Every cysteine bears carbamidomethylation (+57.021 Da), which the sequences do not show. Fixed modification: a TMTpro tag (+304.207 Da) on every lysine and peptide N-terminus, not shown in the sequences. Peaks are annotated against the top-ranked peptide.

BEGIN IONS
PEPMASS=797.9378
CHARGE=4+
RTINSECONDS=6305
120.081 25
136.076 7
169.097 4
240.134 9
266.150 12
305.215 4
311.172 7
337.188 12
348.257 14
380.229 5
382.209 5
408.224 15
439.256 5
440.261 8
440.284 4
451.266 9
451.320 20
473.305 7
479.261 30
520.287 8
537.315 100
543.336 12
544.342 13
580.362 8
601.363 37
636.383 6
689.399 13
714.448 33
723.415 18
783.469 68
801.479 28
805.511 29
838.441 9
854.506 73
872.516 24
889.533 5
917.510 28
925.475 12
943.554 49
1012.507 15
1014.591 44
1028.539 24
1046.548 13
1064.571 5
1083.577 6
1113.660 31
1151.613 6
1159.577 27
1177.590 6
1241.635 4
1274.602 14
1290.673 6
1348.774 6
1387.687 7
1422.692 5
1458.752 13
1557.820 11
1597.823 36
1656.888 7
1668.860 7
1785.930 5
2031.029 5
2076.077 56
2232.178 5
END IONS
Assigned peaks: {"y4": 440.26, "y5 +P": 537.32, "y6 +V": 636.38, "y7 +S": 723.42, "y8 +D": 838.44, "y9 +S": 925.48, "y10 +S": 1012.51, "y11 +F": 1159.58, "y12 +D": 1274.60, "y13 +L": 1387.69, "y15 +PL": 1597.82, "y16 +A": 1668.86, "y21": 2076.08, "b2 +PA": 473.31, "b3 +A": 544.34, "b4 +G": 601.36, "b5 +L": 714.45, "b6 +S": 801.48, "b7 +A": 872.52, "b8 +A": 943.55, "b9 +A": 1014.59, "b10 +V": 1113.66, "y5-NH3": 520.29, "b6-H2O": 783.47, "b7-H2O": 854.51, "int PA": 169.10, "int PAA": 240.13, "int PPA": 266.15, "int PAAA": 311.17, "int PPAA": 337.19, "int PAAAA": 382.21, "int PPAAA": 408.22, "int PLLD": 439.26, "int PPAAAA": 479.26, "imm F": 120.08, "tag ion": 305.22}
Possible peptides:
* PAAGLSAAAVPPAAAAPLLDFSSDSVPPAPR	99%
Modifications: only the fixed ones
Calculated monoisotopic mass: 3187.7202 Da
Share of listed intensity explained: 75%
Bonds covered: 21 of 30
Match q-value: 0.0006
Protein: Reticulon-4 (Rtn4, Q9JK11)
Precursor neutral mass: 3187.722 Da

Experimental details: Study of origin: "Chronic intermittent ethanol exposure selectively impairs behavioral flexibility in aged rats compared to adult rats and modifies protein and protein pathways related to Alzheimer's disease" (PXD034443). The sample analysed here came from Rattus norvegicus. Sample details: material: hippocampus; time: young adult (8 weeks old at start); tmt mix: ethanol gavage and water gavage rats; fraction: 7. Proteins were subjected to digestion with trypsin. The spectra were recorded on Q Exactive HF.